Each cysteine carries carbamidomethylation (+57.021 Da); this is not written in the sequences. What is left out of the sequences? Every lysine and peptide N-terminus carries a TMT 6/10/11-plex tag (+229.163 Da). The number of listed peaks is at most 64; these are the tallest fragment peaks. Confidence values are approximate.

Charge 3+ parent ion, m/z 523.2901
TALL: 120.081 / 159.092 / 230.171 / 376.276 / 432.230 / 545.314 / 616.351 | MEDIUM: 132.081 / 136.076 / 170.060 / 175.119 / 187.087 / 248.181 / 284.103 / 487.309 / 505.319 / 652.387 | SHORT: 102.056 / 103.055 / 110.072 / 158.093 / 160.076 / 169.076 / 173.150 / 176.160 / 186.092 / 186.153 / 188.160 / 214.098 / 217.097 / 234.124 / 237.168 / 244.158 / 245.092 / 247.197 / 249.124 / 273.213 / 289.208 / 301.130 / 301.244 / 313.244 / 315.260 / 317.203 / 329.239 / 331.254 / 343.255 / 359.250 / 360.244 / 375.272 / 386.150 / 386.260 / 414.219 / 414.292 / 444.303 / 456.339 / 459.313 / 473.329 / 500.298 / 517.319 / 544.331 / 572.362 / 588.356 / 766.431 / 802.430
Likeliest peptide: SDIAWNFEK 0.99
Chemical formula: C67[13C]8H112N14[15N]2O20
Calculated mass: 1566.8448 Da
Explained intensity: 72%
Backbone bonds with an ion: 8 of 8
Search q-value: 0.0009
Measured neutral mass: 1566.848 Da
Residues whose order the peaks leave open: none
Matched peaks: y1 (376.28) | y2 (505.32) | y3 (652.39) | y4 (766.43) | b1 (317.20) | b2 (432.23) | b3 (545.31) | b4 (616.35) | b5 (802.43) | y1-NH3 (359.25) | y2-H2O (487.31) | y2-H2O^2+ (244.16) | b2-H2O (414.22) | a1 (289.21) | a3 (517.32) | a4 (588.36) | int. WN (301.13) | imm(E) (102.06) | imm(F) (120.08) | imm(W) (159.09) | tag ion (230.17)

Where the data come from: Source species: Emiliania huxleyi. Quantitative TMT proteomics of whole-cell Emiliania huxleyi proteome over a 24 hour light/dark cycle, and comparing calcifying C-cells with non-calcifying N-cells. The design samples time points across the diel cycle. Peptides were produced with trypsin as the protease. The instrument in this experiment was Q Exactive HF; ions were fragmented by HCD.